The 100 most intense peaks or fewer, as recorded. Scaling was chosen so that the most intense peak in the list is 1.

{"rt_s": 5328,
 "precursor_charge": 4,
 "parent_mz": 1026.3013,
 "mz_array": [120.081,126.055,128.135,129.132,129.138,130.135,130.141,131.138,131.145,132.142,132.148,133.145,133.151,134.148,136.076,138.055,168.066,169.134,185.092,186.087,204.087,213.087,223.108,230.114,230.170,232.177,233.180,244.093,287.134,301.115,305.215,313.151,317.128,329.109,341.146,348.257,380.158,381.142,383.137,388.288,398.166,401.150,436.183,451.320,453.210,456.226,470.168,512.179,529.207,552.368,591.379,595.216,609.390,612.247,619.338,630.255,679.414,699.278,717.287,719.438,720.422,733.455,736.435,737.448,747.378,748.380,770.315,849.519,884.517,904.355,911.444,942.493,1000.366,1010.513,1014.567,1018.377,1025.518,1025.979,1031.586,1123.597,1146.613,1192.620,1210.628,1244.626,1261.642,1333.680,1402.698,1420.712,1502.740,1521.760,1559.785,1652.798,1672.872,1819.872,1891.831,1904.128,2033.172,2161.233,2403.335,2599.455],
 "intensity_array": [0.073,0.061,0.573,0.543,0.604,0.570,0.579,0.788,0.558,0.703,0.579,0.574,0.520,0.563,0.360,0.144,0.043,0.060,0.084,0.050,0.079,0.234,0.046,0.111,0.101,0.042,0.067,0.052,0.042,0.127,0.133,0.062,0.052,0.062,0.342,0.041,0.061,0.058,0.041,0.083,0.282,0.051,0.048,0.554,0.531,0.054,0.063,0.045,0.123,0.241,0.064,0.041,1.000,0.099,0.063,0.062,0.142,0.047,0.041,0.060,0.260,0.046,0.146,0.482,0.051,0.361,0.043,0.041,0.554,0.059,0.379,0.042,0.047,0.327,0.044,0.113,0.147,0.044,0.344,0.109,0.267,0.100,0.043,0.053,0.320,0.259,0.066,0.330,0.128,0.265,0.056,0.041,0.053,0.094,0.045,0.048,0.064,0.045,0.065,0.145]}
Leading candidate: [TMTpro]-GQEEYVLSYEPVNQQEVNYTRPVIILGPMK[TMTpro] (confidence 90%)
Modified residues: a TMTpro tag on the N-terminus and a TMTpro tag on K30
Formula: C173[13C]14H295N41[15N]4O55S
Theoretical neutral mass: 4101.1742 Da
Mass error: +0.5 ppm
Share of listed intensity explained: 51%
Bonds covered: 11 of 29
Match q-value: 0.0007
Observed mass: 4101.176 Da
Order not shown by the fragments: G1-E3, Y9-E10, P11-I25, P28-M29
Peak assignments:
128.135,tag reporter
129.132,tag reporter
129.138,tag reporter
130.135,tag reporter
130.141,tag reporter
131.138,tag reporter
131.145,tag reporter
132.142,tag reporter
132.148,tag reporter
133.145,tag reporter
133.151,tag reporter
134.148,tag reporter
136.076,Y immonium
305.215,intact tag
451.320,y1
619.338,b3
679.414,y3
736.435,y4
748.380,b4
849.519,y5
911.444,b5
1010.513,b6
1123.597,b7
1192.620,b8-H2O
1210.628,b8
1502.740,b10

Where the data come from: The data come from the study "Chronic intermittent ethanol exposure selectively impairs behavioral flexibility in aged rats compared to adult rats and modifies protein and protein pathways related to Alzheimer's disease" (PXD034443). organism=Rattus norvegicus. Sample conditions: material: hippocampus; time: aged (70 weeks old at start); tmt mix: ethanol gavage and water gavage rats; fraction: 4. Digestion of the proteins employed trypsin. The peptides were measured on Q Exactive HF.